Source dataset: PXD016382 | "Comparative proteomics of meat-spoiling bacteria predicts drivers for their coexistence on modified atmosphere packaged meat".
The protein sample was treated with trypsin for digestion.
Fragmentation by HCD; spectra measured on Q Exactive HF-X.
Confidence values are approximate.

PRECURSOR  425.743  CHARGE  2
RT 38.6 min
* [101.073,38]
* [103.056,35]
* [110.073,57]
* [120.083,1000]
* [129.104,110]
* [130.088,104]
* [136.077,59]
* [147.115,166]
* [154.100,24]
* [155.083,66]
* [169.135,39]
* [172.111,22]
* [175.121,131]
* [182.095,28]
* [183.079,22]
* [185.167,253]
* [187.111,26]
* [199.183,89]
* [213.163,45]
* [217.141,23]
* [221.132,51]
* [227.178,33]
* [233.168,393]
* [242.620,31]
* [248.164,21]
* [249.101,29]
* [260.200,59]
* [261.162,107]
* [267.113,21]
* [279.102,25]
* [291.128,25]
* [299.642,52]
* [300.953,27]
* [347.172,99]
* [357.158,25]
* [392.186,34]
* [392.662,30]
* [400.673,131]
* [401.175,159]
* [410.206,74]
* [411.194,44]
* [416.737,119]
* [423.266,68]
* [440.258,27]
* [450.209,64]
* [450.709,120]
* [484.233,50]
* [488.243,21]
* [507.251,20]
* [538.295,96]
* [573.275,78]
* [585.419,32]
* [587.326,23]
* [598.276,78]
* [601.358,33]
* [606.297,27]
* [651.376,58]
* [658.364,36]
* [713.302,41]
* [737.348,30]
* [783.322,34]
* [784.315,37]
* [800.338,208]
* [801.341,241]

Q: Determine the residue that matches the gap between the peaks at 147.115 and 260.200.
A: For a gap of 113.085, the match is leucine or isoleucine (L/I), with residue mass 113.084.

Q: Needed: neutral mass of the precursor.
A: 849.471 Da, i.e. (m/z − 1.00728) × 2.

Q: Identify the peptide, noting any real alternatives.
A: QALDYIK
Confidence: 0.99

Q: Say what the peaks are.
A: 101.073 is a1+; 129.104 is y1-H2O+; 130.088 is y1-NH3+; 136.077 is imm Y; 147.115 is y1+; 172.111 is a2+; 182.095 is b2-H2O+; 183.079 is b2-NH3+; 260.200 is y2+; 410.206 is b4-H2O+; 411.194 is b4-NH3+; 416.737 is precursor-H2O++; 423.266 is y3+; 538.295 is y4+; 573.275 is b5-H2O+; 651.376 is y5+
Probably mixed in: FLIVSDNHGDR, 3+, precursor 424.89. Ions: 175.121 is y1+; 261.162 is b2+; 347.172 is y3+; 484.233 is y4+; 598.276 is y5+; 713.302 is y6+; 800.338 is y7+